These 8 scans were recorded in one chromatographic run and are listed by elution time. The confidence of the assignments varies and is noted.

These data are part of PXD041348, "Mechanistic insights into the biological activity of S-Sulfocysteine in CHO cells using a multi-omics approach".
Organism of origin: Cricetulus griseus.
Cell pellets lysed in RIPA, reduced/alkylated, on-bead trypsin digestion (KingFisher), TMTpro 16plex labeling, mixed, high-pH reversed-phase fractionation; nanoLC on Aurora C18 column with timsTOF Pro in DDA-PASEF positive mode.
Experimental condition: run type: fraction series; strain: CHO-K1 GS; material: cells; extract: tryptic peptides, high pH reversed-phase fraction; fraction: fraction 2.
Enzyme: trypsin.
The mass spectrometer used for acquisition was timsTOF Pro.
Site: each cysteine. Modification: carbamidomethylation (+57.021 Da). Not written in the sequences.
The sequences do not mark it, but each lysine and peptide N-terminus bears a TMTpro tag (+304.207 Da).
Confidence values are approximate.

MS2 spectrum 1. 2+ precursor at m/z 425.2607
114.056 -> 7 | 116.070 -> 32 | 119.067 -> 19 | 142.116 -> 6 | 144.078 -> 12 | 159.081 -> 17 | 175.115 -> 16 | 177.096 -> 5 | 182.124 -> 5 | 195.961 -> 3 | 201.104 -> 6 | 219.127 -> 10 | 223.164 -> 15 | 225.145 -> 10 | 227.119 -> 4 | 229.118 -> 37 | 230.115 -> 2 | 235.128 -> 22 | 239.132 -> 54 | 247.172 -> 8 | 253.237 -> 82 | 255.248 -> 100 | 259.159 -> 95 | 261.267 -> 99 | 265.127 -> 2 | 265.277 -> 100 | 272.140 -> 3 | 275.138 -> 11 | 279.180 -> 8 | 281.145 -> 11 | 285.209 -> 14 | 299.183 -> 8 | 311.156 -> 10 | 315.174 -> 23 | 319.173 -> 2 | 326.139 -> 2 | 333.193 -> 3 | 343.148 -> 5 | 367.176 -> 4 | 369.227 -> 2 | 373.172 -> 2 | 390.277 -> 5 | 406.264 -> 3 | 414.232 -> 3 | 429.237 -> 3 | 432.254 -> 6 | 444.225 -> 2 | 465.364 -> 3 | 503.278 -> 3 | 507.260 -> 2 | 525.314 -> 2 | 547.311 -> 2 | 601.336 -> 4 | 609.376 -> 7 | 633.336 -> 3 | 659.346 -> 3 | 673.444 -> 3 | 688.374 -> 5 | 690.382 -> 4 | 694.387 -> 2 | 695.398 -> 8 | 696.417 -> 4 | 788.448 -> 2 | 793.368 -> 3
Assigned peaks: none made
Best hit: no peptide assigned
Neutral mass: 848.507 Da

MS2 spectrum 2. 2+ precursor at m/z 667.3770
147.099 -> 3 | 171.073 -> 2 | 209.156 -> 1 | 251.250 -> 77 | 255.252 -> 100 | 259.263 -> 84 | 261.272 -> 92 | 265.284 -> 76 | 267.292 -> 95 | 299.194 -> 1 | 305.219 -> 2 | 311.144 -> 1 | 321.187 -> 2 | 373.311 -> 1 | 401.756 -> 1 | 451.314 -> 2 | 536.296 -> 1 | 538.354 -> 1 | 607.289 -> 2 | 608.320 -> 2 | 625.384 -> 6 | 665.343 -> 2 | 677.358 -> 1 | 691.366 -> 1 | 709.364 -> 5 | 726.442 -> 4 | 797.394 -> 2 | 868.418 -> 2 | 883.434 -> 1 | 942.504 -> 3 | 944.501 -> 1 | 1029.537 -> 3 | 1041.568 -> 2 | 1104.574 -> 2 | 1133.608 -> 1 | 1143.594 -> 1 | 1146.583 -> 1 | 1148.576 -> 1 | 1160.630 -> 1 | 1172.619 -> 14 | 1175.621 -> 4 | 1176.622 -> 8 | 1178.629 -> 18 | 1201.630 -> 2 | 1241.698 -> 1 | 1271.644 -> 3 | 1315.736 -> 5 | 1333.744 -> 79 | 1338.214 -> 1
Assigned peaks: 451.314 is y1 +K, 538.354 is y2 +S, 625.384 is y3 +S, 726.442 is y4 +T, 942.504 is y6 +SE, 608.320 is b3 +SSE, 709.364 is b4 +T, 883.434 is b6 +SS, 691.366 is b4-H2O, 1333.744 is parent
Best hit: SSETSSK
Confidence: 0.75
Neutral mass: 1332.739 Da

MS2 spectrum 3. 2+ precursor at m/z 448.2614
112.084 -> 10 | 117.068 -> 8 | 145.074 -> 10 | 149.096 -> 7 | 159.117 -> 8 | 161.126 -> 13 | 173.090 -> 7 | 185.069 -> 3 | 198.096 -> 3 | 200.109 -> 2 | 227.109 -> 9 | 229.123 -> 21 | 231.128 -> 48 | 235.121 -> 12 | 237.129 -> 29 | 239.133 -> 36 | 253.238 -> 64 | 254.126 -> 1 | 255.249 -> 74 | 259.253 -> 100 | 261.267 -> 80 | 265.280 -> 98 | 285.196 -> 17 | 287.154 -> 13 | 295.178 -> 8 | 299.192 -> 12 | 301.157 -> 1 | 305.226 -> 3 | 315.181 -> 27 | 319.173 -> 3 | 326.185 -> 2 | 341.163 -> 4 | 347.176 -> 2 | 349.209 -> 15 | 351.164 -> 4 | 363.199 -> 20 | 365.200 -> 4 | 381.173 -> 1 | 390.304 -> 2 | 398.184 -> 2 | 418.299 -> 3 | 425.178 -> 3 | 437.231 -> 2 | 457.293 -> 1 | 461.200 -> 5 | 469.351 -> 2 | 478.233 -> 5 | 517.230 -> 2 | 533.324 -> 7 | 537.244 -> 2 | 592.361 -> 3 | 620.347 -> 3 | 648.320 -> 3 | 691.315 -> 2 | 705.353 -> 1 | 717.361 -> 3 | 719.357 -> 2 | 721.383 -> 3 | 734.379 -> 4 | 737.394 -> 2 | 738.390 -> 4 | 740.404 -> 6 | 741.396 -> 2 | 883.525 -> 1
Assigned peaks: none made
Best hit: no peptide assigned
Neutral mass: 894.508 Da

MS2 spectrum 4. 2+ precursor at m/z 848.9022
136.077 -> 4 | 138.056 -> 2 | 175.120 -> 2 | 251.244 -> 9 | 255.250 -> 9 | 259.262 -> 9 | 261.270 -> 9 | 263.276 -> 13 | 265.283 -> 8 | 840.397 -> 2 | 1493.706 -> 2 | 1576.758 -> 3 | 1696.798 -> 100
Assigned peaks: none made
Best hit: unidentified
Neutral mass: 1695.790 Da

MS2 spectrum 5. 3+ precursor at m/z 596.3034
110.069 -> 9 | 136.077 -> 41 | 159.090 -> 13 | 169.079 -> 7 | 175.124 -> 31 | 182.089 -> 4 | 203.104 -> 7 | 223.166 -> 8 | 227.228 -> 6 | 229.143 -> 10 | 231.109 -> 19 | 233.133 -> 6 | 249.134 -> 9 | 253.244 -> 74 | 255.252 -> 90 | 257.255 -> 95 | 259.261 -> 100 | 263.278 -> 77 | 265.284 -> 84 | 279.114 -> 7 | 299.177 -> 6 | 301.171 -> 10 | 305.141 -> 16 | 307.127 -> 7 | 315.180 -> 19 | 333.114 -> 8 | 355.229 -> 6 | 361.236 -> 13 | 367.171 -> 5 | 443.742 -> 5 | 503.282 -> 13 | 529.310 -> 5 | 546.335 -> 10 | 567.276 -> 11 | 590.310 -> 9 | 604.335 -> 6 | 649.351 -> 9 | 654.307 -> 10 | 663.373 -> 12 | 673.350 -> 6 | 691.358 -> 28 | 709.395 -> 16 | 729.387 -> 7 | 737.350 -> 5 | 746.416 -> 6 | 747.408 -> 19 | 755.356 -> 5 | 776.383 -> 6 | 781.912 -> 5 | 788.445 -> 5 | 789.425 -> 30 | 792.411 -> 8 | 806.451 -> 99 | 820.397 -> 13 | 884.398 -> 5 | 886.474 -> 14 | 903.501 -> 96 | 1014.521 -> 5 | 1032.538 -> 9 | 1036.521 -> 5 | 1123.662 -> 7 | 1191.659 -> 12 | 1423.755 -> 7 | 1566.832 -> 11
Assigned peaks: none made
Best hit: unknown
Neutral mass: 1785.888 Da

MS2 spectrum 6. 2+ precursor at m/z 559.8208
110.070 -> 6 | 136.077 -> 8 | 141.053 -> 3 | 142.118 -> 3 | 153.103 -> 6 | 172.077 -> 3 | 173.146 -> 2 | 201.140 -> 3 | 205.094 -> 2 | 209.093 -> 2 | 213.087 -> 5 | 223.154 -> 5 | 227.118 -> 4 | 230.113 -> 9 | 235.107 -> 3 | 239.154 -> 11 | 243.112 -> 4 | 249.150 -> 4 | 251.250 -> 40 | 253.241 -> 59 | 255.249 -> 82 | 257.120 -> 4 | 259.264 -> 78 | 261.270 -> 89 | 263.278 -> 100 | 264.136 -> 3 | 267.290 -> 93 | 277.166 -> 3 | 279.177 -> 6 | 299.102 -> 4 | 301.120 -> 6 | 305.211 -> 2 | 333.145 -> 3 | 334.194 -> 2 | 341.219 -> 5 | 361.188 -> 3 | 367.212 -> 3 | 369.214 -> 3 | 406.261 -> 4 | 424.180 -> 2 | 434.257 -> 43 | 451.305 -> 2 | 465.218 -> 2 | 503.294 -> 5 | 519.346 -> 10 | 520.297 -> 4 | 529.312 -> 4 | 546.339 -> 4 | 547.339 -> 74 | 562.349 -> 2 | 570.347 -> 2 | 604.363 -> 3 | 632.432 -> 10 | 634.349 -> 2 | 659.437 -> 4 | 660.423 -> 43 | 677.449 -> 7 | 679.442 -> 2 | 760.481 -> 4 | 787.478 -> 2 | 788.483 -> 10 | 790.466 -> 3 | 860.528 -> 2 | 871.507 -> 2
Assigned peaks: none made
Best hit: no reliable match
Neutral mass: 1117.627 Da

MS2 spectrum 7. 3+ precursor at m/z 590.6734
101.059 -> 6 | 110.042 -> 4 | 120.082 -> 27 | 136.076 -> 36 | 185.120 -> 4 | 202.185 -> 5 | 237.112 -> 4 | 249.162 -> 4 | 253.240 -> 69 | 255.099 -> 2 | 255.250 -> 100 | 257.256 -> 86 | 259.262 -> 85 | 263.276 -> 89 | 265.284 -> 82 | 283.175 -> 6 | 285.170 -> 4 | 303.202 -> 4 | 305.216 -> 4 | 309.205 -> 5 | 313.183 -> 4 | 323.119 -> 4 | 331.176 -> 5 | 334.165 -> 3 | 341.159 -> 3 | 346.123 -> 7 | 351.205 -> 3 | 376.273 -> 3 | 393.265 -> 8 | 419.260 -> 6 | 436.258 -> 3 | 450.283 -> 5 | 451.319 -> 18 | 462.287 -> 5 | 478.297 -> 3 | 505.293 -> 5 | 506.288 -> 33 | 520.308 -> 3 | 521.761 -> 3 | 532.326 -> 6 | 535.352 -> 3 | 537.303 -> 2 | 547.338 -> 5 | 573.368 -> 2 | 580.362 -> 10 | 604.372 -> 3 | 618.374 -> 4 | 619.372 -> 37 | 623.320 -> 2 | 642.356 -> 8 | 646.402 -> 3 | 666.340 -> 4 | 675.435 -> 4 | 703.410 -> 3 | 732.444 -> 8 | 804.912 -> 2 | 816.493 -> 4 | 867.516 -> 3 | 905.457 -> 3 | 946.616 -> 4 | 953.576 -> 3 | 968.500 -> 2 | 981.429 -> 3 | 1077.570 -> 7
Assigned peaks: 451.319 is y1 +K, 580.362 is y2 +E, 419.260 is b1 +N, 506.288 is b2 +S, 619.372 is b3 +L, 1077.570 is b7, 675.435 is y3-H2O, 478.297 is a2, 305.216 is cleaved tag
Best hit: NSLLTEDLEK
Confidence: 0.85
Theoretical neutral mass: 1769.0068 Da
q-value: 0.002
Neutral mass: 1768.998 Da

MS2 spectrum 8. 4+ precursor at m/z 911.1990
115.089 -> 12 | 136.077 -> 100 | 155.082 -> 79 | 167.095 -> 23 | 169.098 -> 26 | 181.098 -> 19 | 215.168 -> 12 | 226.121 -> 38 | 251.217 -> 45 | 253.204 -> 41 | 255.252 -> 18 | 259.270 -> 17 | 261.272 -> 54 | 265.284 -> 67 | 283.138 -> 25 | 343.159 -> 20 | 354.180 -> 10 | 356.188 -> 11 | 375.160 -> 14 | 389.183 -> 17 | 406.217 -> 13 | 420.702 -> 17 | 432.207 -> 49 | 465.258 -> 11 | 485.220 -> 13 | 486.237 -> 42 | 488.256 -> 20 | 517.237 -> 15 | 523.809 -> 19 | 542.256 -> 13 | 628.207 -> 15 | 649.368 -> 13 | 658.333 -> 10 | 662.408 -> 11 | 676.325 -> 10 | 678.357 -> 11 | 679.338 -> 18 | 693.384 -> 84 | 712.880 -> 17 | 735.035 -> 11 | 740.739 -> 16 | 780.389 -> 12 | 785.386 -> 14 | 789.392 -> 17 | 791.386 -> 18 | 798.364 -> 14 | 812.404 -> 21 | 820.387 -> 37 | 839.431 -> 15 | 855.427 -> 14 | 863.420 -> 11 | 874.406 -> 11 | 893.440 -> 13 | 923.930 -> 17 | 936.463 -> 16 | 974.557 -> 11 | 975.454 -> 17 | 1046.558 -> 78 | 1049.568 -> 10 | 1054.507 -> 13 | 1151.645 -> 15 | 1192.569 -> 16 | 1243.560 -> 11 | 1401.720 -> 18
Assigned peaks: none made
Best hit: unknown
Neutral mass: 3640.767 Da